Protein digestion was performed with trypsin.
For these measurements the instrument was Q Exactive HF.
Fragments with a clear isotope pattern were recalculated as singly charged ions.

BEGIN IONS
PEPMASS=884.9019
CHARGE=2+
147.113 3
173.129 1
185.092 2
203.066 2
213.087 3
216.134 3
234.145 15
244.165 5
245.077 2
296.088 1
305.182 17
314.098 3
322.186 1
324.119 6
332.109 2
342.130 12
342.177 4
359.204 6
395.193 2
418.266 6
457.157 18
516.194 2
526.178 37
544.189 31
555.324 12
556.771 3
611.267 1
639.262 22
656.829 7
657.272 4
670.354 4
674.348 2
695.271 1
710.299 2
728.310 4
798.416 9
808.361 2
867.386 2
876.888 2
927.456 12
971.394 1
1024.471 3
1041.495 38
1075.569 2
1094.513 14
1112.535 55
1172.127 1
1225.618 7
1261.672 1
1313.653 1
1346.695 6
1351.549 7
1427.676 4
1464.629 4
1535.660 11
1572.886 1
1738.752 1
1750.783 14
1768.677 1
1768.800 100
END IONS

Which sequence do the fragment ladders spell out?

The precursor at m/z 884.9019 with charge 2+ has a neutral mass of 1767.789 Da.

y ions in order from the C-terminus, measured from water plus a proton (19.018):
y1 147.113: +128.095 = K
y2 234.145: +87.032 = S
y3 305.182: +71.037 = A
y4 418.266: +113.084 = L/I
y5 555.324: +137.058 = H
y6 670.354: +115.030 = D
y7 798.416: +128.062 = Q
y8 927.456: +129.040 = E
y9 1041.495: +114.039 = N
y10 1112.535: +71.040 = A
y11 1225.618: +113.083 = L/I
y13 1427.676: +202.058 = a gap, perhaps A + M, or C + V, or D + S
Remaining mass between the last y ion and MH+: 341.12 = unidentified residues

b series (read from the N-terminus; start 1.007, a proton):
b2 213.087: +212.080 = a gap, perhaps D + P
b3 342.130: +129.043 = E
b4 457.157: +115.027 = D
b5 544.189: +87.032 = S
b6 657.272: +113.083 = L/I
b7 728.310: +71.038 = A
b9 971.394: +243.084 = a gap, perhaps D + Q, or E + N, or G + W
b? 1351.549: +380.155 = unidentified residues
b? 1464.629: +113.080 = L/I
b? 1535.660: +71.031 = A
From: last b ion; to: whole peptide (MH+ - H2O); difference: 215.13 = a gap, perhaps K + S

So far the sequence reads [212.080]EDSLANEQDHLASK, with masses in place of the unread parts. Any L could be I.

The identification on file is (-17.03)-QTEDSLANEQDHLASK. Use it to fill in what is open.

(-17.03)-QT weighs 212.080, for the gap of 212.080.
Peptide mass: 1767.791 Da (calculated).

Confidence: 99%
Peaks accounted for: 147.113 (y1), 234.145 (y2), 305.182 (y3), 418.266 (y4), 555.324 (y5), 670.354 (y6), 798.416 (y7), 927.456 (y8), 1041.495 (y9), 1112.535 (y10), 556.771 (y10^2), 1225.618 (y11), 656.829 (y12^2), 1427.676 (y13), 213.087 (b2), 342.130 (b3), 457.157 (b4), 544.189 (b5), 657.272 (b6), 728.310 (b7), 971.394 (b9), 1351.549 (b12), 1464.629 (b13), 1535.660 (b14), 216.134 (y2-H2O), 1024.471 (y9-NH3), 324.119 (b3-H2O), 526.178 (b5-H2O), 639.262 (b6-H2O), 710.299 (b7-H2O), 185.092 (a2), 516.194 (a5), 1768.800 (precursor), 203.066 (int. DS), 245.077 (int. ED), 314.098 (int. EDS-H2O), 322.186 (int. HLA), 332.109 (int. EDS)